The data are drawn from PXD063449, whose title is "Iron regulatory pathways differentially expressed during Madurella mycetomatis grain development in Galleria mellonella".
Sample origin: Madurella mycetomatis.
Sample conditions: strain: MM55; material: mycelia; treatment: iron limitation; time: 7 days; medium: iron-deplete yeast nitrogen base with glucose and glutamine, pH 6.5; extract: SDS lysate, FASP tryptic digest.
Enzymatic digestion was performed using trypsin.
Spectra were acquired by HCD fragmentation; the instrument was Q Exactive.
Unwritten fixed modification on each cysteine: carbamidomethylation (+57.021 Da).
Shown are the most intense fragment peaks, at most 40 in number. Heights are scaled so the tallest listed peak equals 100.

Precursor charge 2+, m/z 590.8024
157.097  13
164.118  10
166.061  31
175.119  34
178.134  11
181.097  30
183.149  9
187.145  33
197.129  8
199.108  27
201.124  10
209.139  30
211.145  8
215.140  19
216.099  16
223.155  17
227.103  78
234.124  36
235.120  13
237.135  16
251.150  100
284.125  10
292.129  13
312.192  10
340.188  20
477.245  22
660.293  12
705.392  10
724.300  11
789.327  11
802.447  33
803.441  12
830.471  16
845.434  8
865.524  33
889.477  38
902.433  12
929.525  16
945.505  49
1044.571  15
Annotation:
mz,ion
175.119,y1
705.392,y6
802.447,y7
889.477,y8
292.129,b2
ID: YQSPLSTTQR
Est. probability: 0.90
Competing matches: nothing close
Modified residues: none
Formula: C50H81N15O18
Monoisotopic mass: 1179.5884 Da
Explained intensity: 14%
Cleavages seen: 4 of 9
Source protein: FACT complex subunit (MMYC01_203260, A0A175W684)